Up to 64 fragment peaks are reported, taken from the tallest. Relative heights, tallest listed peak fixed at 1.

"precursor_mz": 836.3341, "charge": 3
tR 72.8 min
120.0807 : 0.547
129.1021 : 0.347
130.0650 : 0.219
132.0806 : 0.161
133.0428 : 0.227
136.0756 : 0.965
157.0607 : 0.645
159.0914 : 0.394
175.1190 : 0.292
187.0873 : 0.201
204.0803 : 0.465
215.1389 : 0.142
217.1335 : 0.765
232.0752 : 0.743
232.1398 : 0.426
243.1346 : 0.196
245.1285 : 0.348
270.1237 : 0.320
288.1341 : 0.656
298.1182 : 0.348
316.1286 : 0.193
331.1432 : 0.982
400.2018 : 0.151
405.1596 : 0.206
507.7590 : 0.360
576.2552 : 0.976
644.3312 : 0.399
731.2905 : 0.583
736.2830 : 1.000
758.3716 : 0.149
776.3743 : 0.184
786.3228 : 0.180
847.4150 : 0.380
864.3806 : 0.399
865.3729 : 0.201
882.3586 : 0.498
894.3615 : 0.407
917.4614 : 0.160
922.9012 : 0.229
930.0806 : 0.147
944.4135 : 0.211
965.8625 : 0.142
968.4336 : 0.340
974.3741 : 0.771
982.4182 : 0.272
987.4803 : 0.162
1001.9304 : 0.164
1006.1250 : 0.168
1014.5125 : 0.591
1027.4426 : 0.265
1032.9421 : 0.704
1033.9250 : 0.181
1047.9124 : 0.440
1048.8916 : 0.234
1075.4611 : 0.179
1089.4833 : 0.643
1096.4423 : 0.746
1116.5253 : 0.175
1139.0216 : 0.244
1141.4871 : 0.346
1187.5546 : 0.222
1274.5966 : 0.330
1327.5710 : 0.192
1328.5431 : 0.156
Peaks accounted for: none
Sequences that fit: no peptide assigned

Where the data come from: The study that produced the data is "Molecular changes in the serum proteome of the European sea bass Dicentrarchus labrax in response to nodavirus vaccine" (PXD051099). Sample organism: Dicentrarchus labrax. Conditions of this sample: material: blood serum. The enzyme used for digestion was trypsin. Instrument = Orbitrap Exploris 480.